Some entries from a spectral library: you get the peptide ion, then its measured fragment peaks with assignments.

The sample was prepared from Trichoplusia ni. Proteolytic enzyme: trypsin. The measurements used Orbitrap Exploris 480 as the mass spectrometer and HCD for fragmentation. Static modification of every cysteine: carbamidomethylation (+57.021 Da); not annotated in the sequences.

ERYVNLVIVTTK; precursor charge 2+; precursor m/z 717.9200
- 120.082   10
- 129.103   67 = y1-H2O
- 130.087   19 = y1-NH3
- 136.077   19 = imm. Y
- 147.114   47 = y1
- 148.996   7
- 171.797   7
- 213.162   10 = int(LV)
- 233.689   8
- 239.963   7
- 244.095   11
- 248.162   58 = y2
- 349.211   68 = y3
- 388.212   13 = b6(2+)
- 437.746   31 = b7(2+)
- 448.280   20 = y4
- 476.033   8
- 494.286   8 = b8(2+)
- 561.365   19 = y5
- 594.349   9 = b10(2+)
- 653.403   15 = y11(2+)
- 660.433   9 = y6
- 662.333   13 = b5
- 699.920   16
- 708.923   24 = p-H2O(2+)
- 775.413   53 = b6
- 846.483   11 = a7
- 874.484   100 = b7
- 934.955   9
- 959.575   31 = a8
- 987.567   84 = b8
- 1058.643   28 = a9
- 1086.637   52 = b9
- 1143.671   14
- 1159.691   10 = a10
- 1169.673   17 = b10-H2O
- 1187.686   23 = b10
- 1288.738   13 = b11
- 1306.751   11
ID confidence: high

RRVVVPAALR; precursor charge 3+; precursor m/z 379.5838
- 129.103   9
- 141.103   20 = int(PA-CO)
- 157.110   15 = b2(2+)
- 158.094   8 = y1-NH3
- 169.099   19 = int(PA)
- 175.120   47 = y1
- 192.646   14
- 206.644   10 = b3(2+)
- 222.011   8
- 233.668   9
- 240.137   8 = int(PAA)
- 242.181   20
- 256.178   14 = b4(2+)
- 262.152   14
- 264.171   35 = y5(2+)
- 291.716   66
- 305.713   17 = b5(2+)
- 354.240   9 = b6(2+)
- 359.243   13 = y3
- 375.761   12
- 389.758   25 = b7(2+)
- 395.253   15 = b3-NH3
- 411.280   15
- 425.277   42 = b8(2+)
- 430.279   25 = y4
- 466.328   6
- 467.824   7
- 481.821   10 = b9(2+)
- 490.826   10 = y9(2+)
- 494.324   35 = b4-NH3
- 527.334   100 = y5
- 539.352   20
- 560.360   6
- 565.398   11
- 590.329   10
- 591.316   9
- 593.393   17 = b5-NH3
- 661.367   12
- 662.359   8
- 824.539   7 = y8
ID confidence: high